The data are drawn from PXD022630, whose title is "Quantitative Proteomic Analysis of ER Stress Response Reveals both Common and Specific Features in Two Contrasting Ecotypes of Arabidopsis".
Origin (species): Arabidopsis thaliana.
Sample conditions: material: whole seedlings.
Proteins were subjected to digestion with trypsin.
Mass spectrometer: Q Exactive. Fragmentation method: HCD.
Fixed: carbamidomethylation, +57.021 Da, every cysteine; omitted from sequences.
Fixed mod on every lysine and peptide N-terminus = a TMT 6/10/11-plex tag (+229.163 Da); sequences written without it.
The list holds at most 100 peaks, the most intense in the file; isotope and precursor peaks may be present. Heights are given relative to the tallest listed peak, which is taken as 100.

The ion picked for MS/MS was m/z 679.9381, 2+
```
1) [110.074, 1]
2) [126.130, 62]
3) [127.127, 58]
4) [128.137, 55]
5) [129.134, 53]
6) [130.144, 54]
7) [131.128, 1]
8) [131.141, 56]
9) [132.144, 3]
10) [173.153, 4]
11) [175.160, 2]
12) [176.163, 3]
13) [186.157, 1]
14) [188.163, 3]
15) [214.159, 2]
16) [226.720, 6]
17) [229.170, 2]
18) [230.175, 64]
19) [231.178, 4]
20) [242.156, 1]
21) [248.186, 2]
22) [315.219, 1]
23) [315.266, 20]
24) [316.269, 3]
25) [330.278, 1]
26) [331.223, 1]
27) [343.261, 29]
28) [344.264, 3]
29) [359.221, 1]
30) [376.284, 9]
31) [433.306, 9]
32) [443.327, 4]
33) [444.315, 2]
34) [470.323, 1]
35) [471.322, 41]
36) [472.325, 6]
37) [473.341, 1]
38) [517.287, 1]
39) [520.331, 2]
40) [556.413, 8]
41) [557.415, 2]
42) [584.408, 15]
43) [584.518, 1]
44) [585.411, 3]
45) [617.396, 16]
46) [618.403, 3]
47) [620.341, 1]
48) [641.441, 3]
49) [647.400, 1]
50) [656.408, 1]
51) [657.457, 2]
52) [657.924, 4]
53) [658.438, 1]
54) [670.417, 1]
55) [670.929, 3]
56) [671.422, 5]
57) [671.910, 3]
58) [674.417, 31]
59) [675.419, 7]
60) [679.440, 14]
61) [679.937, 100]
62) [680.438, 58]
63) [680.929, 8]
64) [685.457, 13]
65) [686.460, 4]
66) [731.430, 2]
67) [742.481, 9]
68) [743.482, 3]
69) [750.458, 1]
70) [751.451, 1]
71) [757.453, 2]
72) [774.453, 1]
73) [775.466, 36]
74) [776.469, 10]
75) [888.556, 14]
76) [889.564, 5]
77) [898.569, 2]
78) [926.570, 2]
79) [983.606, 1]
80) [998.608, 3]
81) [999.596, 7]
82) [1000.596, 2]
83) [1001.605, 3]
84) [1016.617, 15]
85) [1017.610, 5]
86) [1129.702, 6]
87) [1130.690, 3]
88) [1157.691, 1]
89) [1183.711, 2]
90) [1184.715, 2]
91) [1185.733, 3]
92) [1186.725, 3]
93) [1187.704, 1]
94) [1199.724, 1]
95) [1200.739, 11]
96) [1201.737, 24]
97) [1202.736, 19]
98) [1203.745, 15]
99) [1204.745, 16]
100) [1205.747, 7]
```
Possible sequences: {"IQITGPSGK": 0.99}
Monoisotopic mass: 1357.8335 Da
Precursor error: +20.7 ppm
Explained intensity: 83%
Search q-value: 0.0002
Observed mass: 1357.862 Da
Ion assignments: precursor²⁺ (679.937), intact tag (230.175), reporter ion (126.130), reporter ion (127.127), precursor²⁺ 13C (680.438), reporter ion (131.141), reporter ion (128.137), reporter ion (130.144), reporter ion (129.134), b2 (471.322), y6 (775.466), y5 (674.417), b1 (343.261), a1 (315.266), y4 (617.396), y8 (1016.617), b3 (584.408), y7 (888.556), b4 (685.457), y6 13C (776.469), b5 (742.481), y1 (376.284), y2 (433.306), precursor²⁺ 13C2 (680.929), a3 (556.413), y8-NH3 (999.596), y5 13C (675.419), b2 13C (472.325), y8 13C (1017.610), y7 13C (889.564), precursor-NH3²⁺ (671.422), a2 (443.327), intact tag 13C (231.178), b4 13C (686.460), y4 13C (618.403), b5 13C (743.482), b3 13C (585.411), y8-H2O (998.608), precursor-H2O²⁺ (670.929), a1 13C (316.269), b1 13C (344.264), reporter ion 13C (132.144), y6-H2O (757.453), a3 13C (557.415), y8-NH3 13C (1000.596), a7 (898.569), b7 (926.570), internal-QI-CO (214.159), a4 (657.457), internal-QI (242.156), y5-H2O (656.408)